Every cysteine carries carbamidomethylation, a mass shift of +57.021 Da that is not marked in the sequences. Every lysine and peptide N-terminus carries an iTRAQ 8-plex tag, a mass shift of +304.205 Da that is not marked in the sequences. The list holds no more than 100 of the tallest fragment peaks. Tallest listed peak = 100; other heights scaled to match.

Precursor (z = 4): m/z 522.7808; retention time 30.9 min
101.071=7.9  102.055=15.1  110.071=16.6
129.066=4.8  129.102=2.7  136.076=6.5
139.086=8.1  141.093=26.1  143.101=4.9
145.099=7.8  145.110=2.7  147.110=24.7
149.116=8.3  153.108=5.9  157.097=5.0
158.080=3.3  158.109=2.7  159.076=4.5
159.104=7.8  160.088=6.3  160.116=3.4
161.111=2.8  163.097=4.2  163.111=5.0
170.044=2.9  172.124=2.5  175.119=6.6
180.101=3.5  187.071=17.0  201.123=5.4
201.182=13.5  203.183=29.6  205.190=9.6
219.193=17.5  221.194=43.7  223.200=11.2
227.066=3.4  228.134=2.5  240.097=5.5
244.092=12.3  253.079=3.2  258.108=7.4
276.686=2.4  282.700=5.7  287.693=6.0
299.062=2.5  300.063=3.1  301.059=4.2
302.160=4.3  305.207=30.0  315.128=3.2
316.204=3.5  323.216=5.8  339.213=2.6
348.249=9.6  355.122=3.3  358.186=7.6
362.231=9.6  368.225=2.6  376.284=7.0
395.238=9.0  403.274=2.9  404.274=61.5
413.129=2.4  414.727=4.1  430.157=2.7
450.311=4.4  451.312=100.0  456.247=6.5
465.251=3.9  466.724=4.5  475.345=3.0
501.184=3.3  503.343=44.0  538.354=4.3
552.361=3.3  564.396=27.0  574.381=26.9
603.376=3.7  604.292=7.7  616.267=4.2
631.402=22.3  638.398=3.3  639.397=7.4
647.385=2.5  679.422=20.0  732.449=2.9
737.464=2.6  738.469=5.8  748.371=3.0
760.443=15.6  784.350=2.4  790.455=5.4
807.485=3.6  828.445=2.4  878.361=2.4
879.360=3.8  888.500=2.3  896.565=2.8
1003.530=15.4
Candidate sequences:
#1 GHSEITYDELSTK (confidence 99%)
Mods: only the fixed ones
Formula: C77[13C]14H146N22[15N]2O31
Monoisotopic mass: 2087.0996 Da
Share of listed intensity explained: 21%
Matched peaks: y1 = 451.312 | imm. H = 110.071 | imm. E = 102.055 | b1 = 362.231 | b8^2+ = 604.292 | b4^2+ = 358.186 | y3 = 639.397 | b6-H2O^2+ = 456.247 | imm. Y = 136.076 | b5^2+ = 414.727 | b6^2+ = 465.251 | y2 = 552.361 | y4-NH3^2+ = 368.225 | b5 = 828.445 | y2^2+ = 276.686

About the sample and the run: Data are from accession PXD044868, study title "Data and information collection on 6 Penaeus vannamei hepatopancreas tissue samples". Species sampled: Penaeus vannamei. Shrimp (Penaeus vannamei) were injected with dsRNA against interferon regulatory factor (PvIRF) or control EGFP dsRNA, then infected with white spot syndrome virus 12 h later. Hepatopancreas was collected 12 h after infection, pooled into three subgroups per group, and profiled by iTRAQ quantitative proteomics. The proteins had been digested by trypsin. Acquisition was done on Q Exactive HF.